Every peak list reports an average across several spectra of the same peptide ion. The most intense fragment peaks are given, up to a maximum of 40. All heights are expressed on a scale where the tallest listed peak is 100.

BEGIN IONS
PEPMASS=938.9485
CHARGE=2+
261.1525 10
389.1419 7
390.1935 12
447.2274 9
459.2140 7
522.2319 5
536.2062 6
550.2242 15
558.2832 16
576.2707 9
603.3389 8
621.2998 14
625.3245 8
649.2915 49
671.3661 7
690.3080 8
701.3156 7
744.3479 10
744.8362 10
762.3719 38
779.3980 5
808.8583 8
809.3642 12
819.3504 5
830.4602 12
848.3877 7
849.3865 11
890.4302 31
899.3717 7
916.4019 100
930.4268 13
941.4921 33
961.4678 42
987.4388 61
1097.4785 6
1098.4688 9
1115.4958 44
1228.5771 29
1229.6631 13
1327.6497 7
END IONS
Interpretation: FLEC(cam)VIQAPENEWNK (prob. 99%)
Calculated monoisotopic mass: 1875.8825 Da
Bond coverage: 11 of 14
Order not shown by the fragments: F1-L2, W13-K15
Marked peaks: 447.23 [y3], 576.27 [y4], 690.31 [y5], 819.35 [y6], 916.40 [y7], 987.44 [y8], 1115.50 [y9], 1228.58 [y10], 1327.65 [y11], 744.35 [y12(2+)], 808.86 [y13(2+)], 261.15 [b2], 390.19 [b3], 550.22 [b4], 649.29 [b5], 762.37 [b6], 890.43 [b7], 961.47 [b8], 899.37 [y7-NH3], 1097.48 [y9-H2O], 1098.47 [y9-NH3], 522.23 [a4], 621.30 [a5], 930.43 [precursor-NH3(2+)], 389.14 [int EC(cam)V], 809.36 [y13(2+) iso1]

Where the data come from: Sample species: Zea mays. The fragmentation method was CID.